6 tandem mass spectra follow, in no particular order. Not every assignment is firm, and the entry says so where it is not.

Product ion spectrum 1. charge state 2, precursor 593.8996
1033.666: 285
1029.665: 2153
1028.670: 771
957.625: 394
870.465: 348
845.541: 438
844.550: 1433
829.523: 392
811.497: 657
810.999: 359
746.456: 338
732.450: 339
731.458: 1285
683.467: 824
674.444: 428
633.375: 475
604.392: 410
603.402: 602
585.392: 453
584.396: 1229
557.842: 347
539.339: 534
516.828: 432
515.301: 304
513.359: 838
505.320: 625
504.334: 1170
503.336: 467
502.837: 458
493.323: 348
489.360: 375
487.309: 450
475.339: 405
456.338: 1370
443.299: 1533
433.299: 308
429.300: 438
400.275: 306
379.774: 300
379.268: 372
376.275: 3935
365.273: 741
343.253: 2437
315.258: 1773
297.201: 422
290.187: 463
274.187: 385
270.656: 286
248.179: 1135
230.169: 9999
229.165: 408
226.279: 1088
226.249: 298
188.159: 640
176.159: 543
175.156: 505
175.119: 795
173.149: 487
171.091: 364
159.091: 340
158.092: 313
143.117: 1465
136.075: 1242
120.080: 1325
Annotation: 376.275 [y1] | 504.334 [y2] | 603.402 [y3] | 674.444 [y4] | 731.458 [y5] | 844.550 [y6] | 343.253 [b1] | 456.338 [b2] | 513.359 [b3] | 584.396 [b4] | 683.467 [b5] | 487.309 [y2-NH3] | 315.258 [a1] | 585.392 [prec-NH3^2] | 230.169 [intact tag]
Sequence: [+229.1629]-LLGAVQK[+229.1629] (strong)
Chemical formula: C49[13C]8H101N11[15N]2O13; Protein: Mitochondrial nucleoid-associated protein 1 (MTNAP1, Q9BSJ5); Residues: 534-540; Protein's organism: Homo sapiens

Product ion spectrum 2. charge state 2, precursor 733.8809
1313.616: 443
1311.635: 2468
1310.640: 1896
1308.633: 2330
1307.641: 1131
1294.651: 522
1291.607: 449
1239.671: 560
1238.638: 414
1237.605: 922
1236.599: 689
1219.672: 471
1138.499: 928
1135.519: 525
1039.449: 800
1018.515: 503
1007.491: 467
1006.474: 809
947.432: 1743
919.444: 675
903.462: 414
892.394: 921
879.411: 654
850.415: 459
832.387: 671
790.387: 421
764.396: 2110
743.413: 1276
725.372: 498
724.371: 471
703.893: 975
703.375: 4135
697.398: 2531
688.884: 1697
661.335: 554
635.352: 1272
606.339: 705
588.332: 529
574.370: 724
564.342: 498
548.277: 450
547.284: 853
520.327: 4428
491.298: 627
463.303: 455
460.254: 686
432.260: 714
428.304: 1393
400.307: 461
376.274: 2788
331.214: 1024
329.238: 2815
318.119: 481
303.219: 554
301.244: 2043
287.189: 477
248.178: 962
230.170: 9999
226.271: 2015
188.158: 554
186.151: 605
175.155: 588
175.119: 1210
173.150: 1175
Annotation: none
Sequence: not identified

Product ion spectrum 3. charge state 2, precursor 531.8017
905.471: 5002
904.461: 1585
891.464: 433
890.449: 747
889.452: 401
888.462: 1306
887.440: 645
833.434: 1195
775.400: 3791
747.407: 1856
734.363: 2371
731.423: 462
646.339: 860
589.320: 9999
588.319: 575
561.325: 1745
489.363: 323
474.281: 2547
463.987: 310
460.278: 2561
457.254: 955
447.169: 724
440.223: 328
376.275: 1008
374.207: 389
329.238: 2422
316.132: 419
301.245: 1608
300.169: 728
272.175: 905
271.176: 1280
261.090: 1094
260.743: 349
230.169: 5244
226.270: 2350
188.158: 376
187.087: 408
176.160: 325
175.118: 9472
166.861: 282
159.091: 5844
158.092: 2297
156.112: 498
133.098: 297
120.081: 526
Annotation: none
Sequence: unassigned

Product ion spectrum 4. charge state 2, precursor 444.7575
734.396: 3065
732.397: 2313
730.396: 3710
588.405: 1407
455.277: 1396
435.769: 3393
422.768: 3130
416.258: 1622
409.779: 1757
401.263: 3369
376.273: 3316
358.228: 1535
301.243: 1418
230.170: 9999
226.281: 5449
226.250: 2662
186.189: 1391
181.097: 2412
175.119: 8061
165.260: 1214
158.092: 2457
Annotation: none
Sequence: not identified

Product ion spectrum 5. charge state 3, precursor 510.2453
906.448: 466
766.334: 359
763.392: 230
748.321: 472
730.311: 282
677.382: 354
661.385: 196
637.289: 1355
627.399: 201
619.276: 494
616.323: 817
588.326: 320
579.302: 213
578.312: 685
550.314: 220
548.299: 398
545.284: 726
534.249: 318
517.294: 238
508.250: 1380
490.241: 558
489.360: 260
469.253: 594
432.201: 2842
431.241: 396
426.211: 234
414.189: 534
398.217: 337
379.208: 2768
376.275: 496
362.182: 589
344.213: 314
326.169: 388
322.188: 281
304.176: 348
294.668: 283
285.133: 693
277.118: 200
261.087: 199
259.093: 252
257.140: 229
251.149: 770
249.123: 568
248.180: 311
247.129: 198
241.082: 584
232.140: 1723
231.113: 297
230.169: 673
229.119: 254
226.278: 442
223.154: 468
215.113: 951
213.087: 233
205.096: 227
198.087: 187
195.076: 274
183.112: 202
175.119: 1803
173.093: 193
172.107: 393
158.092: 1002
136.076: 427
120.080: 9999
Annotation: none
Sequence: unidentified

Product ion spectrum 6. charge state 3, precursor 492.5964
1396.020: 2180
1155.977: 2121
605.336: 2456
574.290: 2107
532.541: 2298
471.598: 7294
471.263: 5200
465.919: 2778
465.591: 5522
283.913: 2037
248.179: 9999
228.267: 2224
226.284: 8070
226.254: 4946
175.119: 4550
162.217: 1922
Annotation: none
Sequence: unassigned

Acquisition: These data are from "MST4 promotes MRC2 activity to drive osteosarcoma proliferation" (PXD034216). Sample source (organism): Homo sapiens. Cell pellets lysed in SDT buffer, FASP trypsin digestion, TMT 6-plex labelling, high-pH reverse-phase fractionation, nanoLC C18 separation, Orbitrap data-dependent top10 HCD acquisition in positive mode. Sample conditions: strain: SaOS-2; material: osteosarcoma cells; tmt mix: MST4 overexpression and empty vector control, three replicates each. The sample was digested using trypsin. Recorded with HCD fragmentation (instrument: Orbitrap Fusion).